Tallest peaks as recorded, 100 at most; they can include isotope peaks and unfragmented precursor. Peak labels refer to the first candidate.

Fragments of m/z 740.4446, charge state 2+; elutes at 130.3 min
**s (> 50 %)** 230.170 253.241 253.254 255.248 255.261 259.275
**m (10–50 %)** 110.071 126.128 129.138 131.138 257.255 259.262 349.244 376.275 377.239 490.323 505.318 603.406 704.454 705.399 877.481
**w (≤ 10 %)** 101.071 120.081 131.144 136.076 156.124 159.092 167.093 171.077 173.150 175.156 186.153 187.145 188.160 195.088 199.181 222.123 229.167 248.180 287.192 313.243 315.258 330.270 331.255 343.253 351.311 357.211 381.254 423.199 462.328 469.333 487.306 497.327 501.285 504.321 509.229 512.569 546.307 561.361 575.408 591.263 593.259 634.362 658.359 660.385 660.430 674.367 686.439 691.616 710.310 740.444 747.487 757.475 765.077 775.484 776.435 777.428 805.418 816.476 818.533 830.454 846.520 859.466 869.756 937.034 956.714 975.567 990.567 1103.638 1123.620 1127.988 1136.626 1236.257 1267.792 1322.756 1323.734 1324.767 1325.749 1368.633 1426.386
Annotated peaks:
ion	m/z
y1	376.275
y2	505.318
y3	634.362
y4	705.399
y5	776.435
y6	877.481
y7	990.567
b1	377.239
b2	490.323
b3	603.406
b4	704.454
b5	775.484
b7	975.567
y2-H2O	487.306
y6-H2O	859.466
b4-H2O	686.439
b5-H2O	757.475
a1	349.244
a2	462.328
a3	575.408
precursor++	740.444
int(ITAA)	357.211
immonium F	120.081
intact tag	230.170
reporter ion	126.128
reporter ion	129.138
reporter ion	131.138
reporter ion	131.144
Possible peptides: {"[TMT6plex]-FLITAAEEK[TMT6plex]": "99%"}
Explained intensity: 43%; Backbone bonds with an ion: 8 of 8; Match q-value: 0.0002; Organism: Mytilus galloprovincialis; Observed mass: 1478.875 Da; Order not fixed by the main ion series: none

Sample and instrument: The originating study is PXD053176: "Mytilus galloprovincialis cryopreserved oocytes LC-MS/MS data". Sample species: Mytilus galloprovincialis. The sample: material: oocytes; multiplexed conditions: seawater control, DMSO 1.5 M, ethylene glycol 1.5 M, each cryoprotectant with flash freezing or monitored slow freezing; fraction: 5. enzyme=trypsin. Measurements were performed with LTQ Orbitrap Elite as the instrument.